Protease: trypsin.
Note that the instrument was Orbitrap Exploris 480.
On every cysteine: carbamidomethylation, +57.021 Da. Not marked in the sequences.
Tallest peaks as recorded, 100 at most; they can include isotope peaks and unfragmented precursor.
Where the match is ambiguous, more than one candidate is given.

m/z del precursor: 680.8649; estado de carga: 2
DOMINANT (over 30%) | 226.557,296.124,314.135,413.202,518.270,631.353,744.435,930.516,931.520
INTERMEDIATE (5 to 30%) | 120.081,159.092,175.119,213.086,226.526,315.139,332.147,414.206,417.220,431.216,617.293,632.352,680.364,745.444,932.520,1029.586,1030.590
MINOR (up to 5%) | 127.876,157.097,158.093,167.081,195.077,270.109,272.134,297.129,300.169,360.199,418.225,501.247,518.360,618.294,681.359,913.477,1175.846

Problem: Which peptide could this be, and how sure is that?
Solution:
* [Acetyl]-STTVWLITGANR (99%)

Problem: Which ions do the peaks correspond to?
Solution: y1-NH3 at 158.093; imm(W) at 159.092; y1 at 175.119; b2-H2O at 213.086; y2-NH3 at 272.134; int(WL) at 300.169; b3-H2O at 314.135; b3-H2O isotope at 315.139; b3 at 332.147; y3 at 360.199; b4-H2O at 413.202; b4-H2O isotope at 414.206; y4 at 417.220; y4 isotope at 418.225; b4 at 431.216; y5-NH3 at 501.247; y5 at 518.270; b5 at 617.293; b5 isotope at 618.294; y6 at 631.353; y6 isotope at 632.352; y7 at 744.435; y7 isotope at 745.444; y8 at 930.516; y8 isotope at 931.520; y8 2nd isotope at 932.520; y9 at 1029.586; y9 isotope at 1030.590